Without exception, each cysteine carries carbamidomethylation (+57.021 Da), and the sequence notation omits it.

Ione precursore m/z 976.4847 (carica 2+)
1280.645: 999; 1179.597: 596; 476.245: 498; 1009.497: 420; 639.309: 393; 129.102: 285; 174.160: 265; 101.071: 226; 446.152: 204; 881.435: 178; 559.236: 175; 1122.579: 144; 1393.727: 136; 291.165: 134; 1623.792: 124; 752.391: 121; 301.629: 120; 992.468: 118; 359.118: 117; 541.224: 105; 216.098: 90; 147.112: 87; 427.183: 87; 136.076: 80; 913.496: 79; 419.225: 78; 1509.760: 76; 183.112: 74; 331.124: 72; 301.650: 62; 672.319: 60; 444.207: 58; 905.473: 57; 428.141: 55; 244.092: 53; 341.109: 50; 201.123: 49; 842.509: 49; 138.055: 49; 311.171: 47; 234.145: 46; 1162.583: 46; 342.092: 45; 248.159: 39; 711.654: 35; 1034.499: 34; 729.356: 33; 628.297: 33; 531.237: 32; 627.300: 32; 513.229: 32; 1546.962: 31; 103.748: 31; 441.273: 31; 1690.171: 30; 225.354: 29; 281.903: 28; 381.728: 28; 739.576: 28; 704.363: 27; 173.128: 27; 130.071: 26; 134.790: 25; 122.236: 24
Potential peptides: {"LSQDDITGIQELYGQGSK": "99%"}
Mods: none; Formula: C83H134N22O32; Calculated monoisotopic mass: 1950.9535 Da; Mass error: +0.7 ppm; Share of listed intensity explained: 80%; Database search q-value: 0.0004; Precursor neutral mass: 1950.955 Da; Residues the ladder does not order: L1-S2
Fragment matches:
y12	1280.645
y11	1179.597
y5	476.245
y9	1009.497
y6	639.309
y1-H2O	129.102
imm. Q	101.071
int(SQDD)	446.152
y8	881.435
b5	559.236
y10	1122.579
y13	1393.727
y3	291.165
y15	1623.792
y7	752.391
y9-NH3	992.468
int(QDD)	359.118
b5-H2O	541.224
int(SQ)	216.098
y1	147.112
b4-NH3	427.183
imm. Y	136.076
y4	419.225
b2-H2O	183.112
int(SQD)	331.124
b6	672.319
b4	444.207
int(QD)	244.092
b2	201.123
b3-H2O	311.171
y2	234.145
y11-NH3	1162.583
a5	531.237
a2	173.128

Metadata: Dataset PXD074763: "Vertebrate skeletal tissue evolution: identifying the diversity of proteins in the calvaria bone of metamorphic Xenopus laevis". Taxonomy: Xenopus laevis. Sample conditions: material: calvaria bone (frontoparietal); time: stage NF60 (metamorphic tadpole). The protein sample was treated with trypsin for digestion. Acquisition was done on Q Exactive HF-X. Fragments with a clear isotope pattern were recalculated as singly charged ions.